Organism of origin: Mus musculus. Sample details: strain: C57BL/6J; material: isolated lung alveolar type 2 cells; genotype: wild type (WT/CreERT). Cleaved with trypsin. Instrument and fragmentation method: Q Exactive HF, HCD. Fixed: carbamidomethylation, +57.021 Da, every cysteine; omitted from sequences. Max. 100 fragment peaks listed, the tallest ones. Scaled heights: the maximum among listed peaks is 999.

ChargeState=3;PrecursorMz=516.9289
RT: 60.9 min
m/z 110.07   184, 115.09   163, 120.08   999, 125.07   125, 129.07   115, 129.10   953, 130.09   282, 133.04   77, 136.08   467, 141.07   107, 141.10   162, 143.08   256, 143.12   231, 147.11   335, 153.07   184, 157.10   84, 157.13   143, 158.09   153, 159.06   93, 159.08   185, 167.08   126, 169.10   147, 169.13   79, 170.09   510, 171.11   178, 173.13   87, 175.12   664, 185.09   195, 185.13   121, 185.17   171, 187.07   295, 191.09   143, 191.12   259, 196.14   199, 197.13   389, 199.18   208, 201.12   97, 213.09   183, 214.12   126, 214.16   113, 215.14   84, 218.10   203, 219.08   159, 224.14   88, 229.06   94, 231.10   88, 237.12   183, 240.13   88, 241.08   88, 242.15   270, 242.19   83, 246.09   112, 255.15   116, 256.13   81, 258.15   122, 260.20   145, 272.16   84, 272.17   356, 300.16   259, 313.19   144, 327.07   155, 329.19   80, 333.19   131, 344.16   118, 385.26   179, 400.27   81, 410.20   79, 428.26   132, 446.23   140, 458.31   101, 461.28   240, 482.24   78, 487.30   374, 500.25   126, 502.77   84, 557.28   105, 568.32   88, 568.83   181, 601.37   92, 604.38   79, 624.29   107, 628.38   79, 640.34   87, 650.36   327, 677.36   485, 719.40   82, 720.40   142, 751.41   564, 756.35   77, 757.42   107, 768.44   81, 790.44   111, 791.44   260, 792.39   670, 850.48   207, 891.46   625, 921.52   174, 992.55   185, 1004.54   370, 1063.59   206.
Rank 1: NMDAIIVDSEKTGR (prob. 0.99)
Calculated mass: 1547.7614 Da | Precursor error: +2.3 ppm | Intensity explained: 20% | Bond coverage: 8 of 13 | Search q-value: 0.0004 | Protein match: Structural maintenance of chromosomes protein 1A (Smc1a, Q9CU62) | Residues: 541-554 | Protein's organism: Mus musculus | Residues the ladder does not order: N1-M2, D3-I5, S9-E10, T12-G13
What each peak is: 175.12: y1 +R, 333.19: y3 +TG, 461.28: y4 +K, 677.36: y6 +SE, 792.39: y7 +D, 891.46: y8 +V, 446.23: y8 2+, 1004.54: y9 +I, 502.77: y9 2+, 246.09: b2 +NM, 158.09: y1-NH3, 229.06: b2-NH3, 218.10: a2
Probable co-eluting peptide: APSMVAAAVTYSKPR/3 at m/z 516.95, with 169.10: b2, 256.13: b3, 272.17: y2, 400.27: y3, 487.30: y4, 557.28: b6, 650.36: y5, 751.41: y6, 850.48: y7, 921.52: y8, 992.55: y9, 1063.59: y10